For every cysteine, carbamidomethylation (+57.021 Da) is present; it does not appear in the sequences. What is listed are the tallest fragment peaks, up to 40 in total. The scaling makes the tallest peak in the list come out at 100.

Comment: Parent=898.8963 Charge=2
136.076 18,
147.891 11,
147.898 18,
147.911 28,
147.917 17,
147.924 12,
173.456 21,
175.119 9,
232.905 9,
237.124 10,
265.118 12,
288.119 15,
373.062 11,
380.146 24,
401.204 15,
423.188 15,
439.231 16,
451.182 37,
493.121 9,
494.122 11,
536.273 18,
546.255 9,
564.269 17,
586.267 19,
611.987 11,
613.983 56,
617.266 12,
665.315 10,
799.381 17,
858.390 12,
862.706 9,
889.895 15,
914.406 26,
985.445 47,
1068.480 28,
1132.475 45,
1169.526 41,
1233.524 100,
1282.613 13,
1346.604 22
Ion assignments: imm Y = 136.08, y1 = 175.12, a2 = 237.12, b2 = 265.12, int TDA = 288.12, b3 = 380.15, int TDAL = 401.20, a4 = 423.19, y3 = 439.23, b4 = 451.18, a5 = 536.27, b5-H2O = 546.26, b5 = 564.27, y4 = 586.27, y10^2 = 617.27, b6 = 665.32, y6 = 799.38, parent-H2O^2 = 889.90, y7 = 914.41, y8 = 985.45, y9-CH4SO = 1068.48, y9 = 1132.48, y10-CH4SO = 1169.53, y10 = 1233.52, y11-CH4SO = 1282.61, y11 = 1346.60
Best candidate: YTDALTM[Oxidation]ADNVM[Oxidation]TYR
Conf.: 99%
Molecular formula: C75H117N19O28S2
Calculated monoisotopic mass: 1795.7757 Da
Error: +1.3 ppm
Explained intensity: 72%
Bonds covered: 11 of 14
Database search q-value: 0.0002
Measured neutral mass: 1795.778 Da
Order taken from the database: Y1-T2, N10-V11, T13-Y14

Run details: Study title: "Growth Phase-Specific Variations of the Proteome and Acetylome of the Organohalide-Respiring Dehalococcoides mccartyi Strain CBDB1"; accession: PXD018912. In terms of species, the sample is from Dehalococcoides mccartyi CBDB1. Sample conditions: strain: CBDB1; material: cells; medium: carbonate-buffered synthetic medium with acetate, hydrogen and 1,2,3-trichlorobenzene. Peptides were generated by digestion with trypsin.